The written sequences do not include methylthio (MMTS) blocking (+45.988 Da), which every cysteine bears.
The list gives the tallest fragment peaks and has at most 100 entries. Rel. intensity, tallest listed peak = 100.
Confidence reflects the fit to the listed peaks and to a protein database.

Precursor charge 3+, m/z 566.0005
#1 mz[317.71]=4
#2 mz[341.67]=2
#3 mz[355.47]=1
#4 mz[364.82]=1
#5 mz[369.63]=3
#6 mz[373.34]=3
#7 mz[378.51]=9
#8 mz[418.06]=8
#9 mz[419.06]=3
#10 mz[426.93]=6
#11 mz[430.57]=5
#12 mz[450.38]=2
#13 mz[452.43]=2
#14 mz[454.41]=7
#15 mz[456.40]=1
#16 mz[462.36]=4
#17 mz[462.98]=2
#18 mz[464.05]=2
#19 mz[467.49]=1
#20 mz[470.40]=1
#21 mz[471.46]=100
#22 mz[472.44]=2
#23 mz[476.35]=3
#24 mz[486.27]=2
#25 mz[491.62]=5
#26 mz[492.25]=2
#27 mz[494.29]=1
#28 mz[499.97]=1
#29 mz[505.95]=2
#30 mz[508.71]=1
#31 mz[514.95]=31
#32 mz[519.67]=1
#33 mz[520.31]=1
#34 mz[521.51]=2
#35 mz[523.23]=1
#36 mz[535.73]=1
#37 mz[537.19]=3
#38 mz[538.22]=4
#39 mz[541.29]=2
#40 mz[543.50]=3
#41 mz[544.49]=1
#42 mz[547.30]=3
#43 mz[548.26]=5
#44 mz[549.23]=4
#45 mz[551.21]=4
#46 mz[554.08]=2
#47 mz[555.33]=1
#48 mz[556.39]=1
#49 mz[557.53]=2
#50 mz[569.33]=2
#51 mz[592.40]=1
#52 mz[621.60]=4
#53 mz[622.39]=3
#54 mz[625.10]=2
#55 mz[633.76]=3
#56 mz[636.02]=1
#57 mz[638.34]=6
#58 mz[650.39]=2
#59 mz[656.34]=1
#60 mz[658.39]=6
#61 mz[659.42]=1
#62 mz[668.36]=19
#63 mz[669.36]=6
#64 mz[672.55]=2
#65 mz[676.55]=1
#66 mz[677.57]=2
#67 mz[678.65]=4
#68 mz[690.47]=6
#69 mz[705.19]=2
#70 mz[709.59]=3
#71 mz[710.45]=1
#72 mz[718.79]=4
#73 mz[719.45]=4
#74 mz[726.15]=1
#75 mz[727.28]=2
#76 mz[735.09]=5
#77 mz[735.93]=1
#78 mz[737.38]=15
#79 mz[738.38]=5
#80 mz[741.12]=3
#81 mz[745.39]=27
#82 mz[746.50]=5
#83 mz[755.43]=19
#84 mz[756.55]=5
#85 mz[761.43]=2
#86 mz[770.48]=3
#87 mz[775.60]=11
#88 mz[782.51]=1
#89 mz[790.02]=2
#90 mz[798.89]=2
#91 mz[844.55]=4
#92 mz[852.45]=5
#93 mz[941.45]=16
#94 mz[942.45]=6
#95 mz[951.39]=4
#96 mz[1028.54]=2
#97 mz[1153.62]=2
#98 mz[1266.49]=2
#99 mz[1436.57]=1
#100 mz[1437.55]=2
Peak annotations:
- y_5, 543.50
- y_6, 658.39
- y_7, 745.39
- y_7^2, 373.34
- y_8, 844.55
- y_9, 941.45
- y_9^2, 471.46
- y_10, 1028.54
- y_10^2, 514.95
- y_14^2, 735.09
- y_15^2, 770.48
- b_5, 454.41
- b_6, 569.33
- b_7, 668.36
- b_8, 755.43
- b_8^2, 378.51
- b_9, 852.45
- b_10^2, 476.35
- b_12, 1153.62
- b_14^2, 690.47
- b_16^2, 775.60
- b_7-H2O, 650.39
- b_8-H2O, 737.38
- y_5 13C, 544.49
- y_6 13C, 659.42
- b_8-H2O 13C, 738.38
- y_7 13C, 746.50
- b_8 13C, 756.55
- y_9 13C, 942.45
Likeliest peptide: VGALLDVSPVSDIIGIK
Reliability: confident
Chemical formula: C77H134N18O24; Theoretical neutral mass: 1694.9818 Da; Explained intensity: 65%; Bonds covered: 12 of 16; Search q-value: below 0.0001; Protein's organism: Bemisia tabaci

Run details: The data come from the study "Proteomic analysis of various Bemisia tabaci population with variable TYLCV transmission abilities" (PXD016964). Origin (species): Bemisia tabaci. Recorded for this sample: material: whole adult insects; medium: cotton seedlings. Enzymatic digestion was performed using trypsin. Mass spectrometer: LTQ Orbitrap Velos. Fragment tolerance: 0.5 m/z.